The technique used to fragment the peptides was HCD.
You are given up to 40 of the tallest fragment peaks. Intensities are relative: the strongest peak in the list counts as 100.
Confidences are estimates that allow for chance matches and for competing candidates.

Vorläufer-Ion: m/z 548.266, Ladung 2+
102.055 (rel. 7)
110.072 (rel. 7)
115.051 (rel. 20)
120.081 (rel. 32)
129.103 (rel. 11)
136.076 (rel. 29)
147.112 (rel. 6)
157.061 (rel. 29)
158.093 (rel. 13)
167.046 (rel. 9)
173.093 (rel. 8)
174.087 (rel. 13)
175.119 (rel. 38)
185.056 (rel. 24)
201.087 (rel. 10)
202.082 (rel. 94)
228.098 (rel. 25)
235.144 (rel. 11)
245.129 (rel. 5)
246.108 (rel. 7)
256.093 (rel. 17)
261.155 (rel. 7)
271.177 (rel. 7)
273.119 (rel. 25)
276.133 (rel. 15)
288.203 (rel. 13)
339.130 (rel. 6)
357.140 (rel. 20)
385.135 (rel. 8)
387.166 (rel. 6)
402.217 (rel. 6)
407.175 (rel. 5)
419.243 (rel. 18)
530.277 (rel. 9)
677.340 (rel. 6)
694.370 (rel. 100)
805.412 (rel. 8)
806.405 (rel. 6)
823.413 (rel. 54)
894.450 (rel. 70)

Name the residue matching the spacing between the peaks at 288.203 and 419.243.
A gap of 131.040 fits methionine (M), residue mass 131.040.

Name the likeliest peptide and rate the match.
1) SNAEFQMLR (very high, 99%)

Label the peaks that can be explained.
175.119 is y1 | 288.203 is y2 | 419.243 is y3 | 694.370 is y5 | 823.413 is y6 | 894.450 is y7 | 202.082 is b2 | 273.119 is b3 | 158.093 is y1-NH3 | 271.177 is y2-NH3 | 402.217 is y3-NH3 | 530.277 is y4-NH3 | 677.340 is y5-NH3 | 185.056 is b2-NH3 | 256.093 is b3-NH3 | 385.135 is b4-NH3 | 174.087 is a2 | 173.093 is internal AE-CO | 201.087 is internal AE | 245.129 is internal ML | 276.133 is internal FQ | 407.175 is internal FQM | 102.055 is Imm-E | 120.081 is Imm-F

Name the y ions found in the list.
y1, y2, y3, y5, y6 and y7.

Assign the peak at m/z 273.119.
Assignment for m/z 273.119: b3, i.e. the first 3 residues (SNA), charge 1+.